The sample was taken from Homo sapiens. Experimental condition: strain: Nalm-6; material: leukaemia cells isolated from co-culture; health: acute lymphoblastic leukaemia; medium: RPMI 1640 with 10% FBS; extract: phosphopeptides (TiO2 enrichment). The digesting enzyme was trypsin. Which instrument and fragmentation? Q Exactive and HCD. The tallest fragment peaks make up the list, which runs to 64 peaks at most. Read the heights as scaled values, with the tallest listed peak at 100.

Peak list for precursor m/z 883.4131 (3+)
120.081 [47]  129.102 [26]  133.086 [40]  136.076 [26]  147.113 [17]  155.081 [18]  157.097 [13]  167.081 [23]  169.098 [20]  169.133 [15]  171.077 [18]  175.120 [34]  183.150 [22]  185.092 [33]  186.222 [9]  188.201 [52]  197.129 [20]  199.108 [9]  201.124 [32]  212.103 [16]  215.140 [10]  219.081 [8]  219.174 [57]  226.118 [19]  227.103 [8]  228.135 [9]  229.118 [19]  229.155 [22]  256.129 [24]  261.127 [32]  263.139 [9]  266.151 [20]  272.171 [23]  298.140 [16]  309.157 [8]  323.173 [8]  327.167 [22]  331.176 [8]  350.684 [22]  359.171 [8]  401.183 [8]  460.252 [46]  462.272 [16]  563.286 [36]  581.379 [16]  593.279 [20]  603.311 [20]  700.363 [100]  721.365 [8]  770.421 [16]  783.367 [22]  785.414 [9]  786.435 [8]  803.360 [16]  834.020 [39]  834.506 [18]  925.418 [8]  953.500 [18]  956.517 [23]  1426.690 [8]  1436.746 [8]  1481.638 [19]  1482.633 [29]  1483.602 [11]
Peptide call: no peptide assigned
Observed mass: 2647.217 Da